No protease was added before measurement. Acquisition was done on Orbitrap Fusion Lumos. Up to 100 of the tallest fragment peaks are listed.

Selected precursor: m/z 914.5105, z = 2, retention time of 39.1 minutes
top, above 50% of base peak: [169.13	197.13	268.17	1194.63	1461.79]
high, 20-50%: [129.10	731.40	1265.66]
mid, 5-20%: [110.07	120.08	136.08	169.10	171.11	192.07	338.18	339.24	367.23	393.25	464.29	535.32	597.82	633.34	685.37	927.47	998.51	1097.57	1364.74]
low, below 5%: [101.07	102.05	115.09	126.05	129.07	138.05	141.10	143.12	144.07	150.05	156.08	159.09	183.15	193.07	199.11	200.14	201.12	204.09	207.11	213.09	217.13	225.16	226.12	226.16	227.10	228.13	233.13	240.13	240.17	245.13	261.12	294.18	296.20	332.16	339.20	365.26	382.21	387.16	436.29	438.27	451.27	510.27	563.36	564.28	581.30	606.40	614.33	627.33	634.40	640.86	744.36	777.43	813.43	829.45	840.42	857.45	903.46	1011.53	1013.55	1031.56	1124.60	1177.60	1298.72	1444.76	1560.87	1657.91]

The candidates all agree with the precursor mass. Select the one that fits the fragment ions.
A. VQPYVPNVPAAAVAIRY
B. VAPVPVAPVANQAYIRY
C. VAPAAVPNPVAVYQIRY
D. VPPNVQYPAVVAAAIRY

The peptide is VAPVPVAPVANQAYIRY (B).

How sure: 0.99
Annotation:
101.07: imm. Q
136.08: imm. Y
141.10: int. AP-CO
143.12: a2
169.10: int. AP
169.13: int. PV-CO
171.11: b2
197.13: int. PV
240.17: a3
268.17: b3
294.18: int. PVP
296.20: int. VPV
338.18: y2
339.20: int. APVA
339.24: a4
367.23: b4
382.21: int. PVAN
393.25: int. PVPV
436.29: a5
451.27: y3
464.29: b5
510.27: int. PVANQ
535.32: int. PVAPVA
563.36: b6
581.30: int. PVANQA
597.82: y10++
606.40: a7
614.33: y4
633.34: y11++
634.40: b7
685.37: y5
731.40: y13++
813.43: y6
829.45: y15++
927.47: y7
998.51: y8
1097.57: y9
1177.60: y10-NH3
1194.63: y10
1265.66: y11
1364.74: y12
1444.76: y13-NH3
1461.79: y13
1560.87: y14
1657.91: y15